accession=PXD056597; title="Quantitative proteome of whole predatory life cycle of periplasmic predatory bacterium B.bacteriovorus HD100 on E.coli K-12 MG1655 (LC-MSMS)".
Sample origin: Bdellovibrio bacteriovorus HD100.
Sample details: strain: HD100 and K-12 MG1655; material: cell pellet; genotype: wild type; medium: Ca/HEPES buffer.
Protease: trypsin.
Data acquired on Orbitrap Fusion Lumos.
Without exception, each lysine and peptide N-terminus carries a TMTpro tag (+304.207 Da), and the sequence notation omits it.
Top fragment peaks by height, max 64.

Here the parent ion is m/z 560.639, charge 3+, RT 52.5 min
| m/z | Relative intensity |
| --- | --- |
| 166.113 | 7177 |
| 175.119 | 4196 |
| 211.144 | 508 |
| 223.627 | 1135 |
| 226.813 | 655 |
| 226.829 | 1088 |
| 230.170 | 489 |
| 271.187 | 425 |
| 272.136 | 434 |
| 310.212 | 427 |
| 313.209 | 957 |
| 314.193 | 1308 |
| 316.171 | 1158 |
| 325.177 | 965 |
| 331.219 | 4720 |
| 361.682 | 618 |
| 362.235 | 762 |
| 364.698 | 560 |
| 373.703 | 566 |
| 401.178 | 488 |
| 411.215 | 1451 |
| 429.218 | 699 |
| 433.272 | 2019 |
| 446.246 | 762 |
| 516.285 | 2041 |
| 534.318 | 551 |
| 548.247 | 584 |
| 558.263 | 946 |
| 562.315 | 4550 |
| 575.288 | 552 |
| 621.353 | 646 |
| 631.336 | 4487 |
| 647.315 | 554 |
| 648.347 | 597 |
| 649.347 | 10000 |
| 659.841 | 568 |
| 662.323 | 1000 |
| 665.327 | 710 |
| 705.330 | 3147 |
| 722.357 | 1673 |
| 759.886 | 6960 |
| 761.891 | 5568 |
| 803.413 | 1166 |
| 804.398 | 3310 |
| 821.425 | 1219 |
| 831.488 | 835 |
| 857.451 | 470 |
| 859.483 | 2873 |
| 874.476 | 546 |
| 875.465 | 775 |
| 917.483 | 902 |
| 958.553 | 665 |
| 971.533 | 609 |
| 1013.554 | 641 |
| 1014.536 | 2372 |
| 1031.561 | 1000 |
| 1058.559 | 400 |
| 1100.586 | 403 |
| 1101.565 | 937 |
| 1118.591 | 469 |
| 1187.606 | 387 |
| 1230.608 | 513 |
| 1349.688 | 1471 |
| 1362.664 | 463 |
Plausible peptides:
* GAESPIVFEDRR (0.99)
Elemental formula: C67[13C]7H119N19[15N]2O23; Theoretical neutral mass: 1678.8963 Da; Cleavages seen: 10 of 11; Protein's organism: Bdellovibrio bacteriovorus; Observed mass: 1678.895 Da; Stretches of unproven order: P5-I6
Annotation: 649.347 is b4, 166.113 is y2(2+), 331.219 is y2, 562.315 is b3, 631.336 is b4-H2O, 175.119 is y1, 804.398 is y6-NH3, 705.330 is y5-NH3, 859.483 is b6, 1014.536 is y8-NH3, 516.285 is y8(2+), 433.272 is b2, 722.357 is y5, 1349.688 is b10, 411.215 is y6(2+), 314.193 is y2-NH3, 821.425 is y6, 803.413 is y6-H2O, 223.627 is y3(2+), 1031.561 is y8, 313.209 is y2-H2O, 558.263 is y4-NH3, 1101.565 is y9-NH3, 917.483 is y7-NH3, 831.488 is a6, 362.235 is b1, 446.246 is y3, 429.218 is y3-NH3, 958.553 is b7, 621.353 is a4, 1013.554 is y8-H2O, 361.682 is y5(2+), 548.247 is int. FEDR, 659.841 is y11(2+), 575.288 is y4, 534.318 is a3, 1230.608 is y10-NH3, 211.144 is int. PI, 401.178 is int. EDR, 1118.591 is y9, 272.136 is int. DR, 310.212 is int. PIV, 1100.586 is y9-H2O